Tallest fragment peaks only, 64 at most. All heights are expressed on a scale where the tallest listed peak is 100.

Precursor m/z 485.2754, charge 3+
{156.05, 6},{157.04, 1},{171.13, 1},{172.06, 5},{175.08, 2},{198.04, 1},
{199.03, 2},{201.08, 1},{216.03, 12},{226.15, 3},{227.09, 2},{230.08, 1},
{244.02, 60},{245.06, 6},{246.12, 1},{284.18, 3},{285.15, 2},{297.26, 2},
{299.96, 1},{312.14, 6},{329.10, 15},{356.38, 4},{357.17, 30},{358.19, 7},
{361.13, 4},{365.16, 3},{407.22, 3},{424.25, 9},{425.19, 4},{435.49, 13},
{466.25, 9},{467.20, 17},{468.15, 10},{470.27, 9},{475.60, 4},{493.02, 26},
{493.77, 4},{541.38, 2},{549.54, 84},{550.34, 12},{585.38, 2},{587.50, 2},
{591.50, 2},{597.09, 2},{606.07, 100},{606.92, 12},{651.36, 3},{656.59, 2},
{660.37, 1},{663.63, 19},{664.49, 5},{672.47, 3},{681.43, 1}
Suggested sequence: [+57.0215]-ADILDSALLRPGR
Match confidence: more likely than not, 75%
Other possibilities: AD[+57.0215]ILDSALLRPGR, less likely, 10%
The doubt is over which residue is modified.
Assigned peaks (first sequence): y1 175.08; y6(2+) 356.38; y8(2+) 435.49; y9(2+) 493.02; y10(2+) 549.54; y11(2+) 606.07; y12(2+) 663.63; b2 244.02; b3 357.17; b4 470.27; b5 585.38; b6 672.47; y3-17 312.14; y4-18 467.20; a2 216.03; y3 or a3 329.10; b3 isotope 358.19

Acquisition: The material is from Populus tremula x Populus alba. The sample: strain: INRA 717-1B4; material: leaf; extract: chitin bead affinity pull-down, SDS-PAGE gel slice in-gel tryptic digest. Digest: trypsin. MS instrument: LTQ Orbitrap Velos. Expect fragment mass errors of up to 0.5 m/z.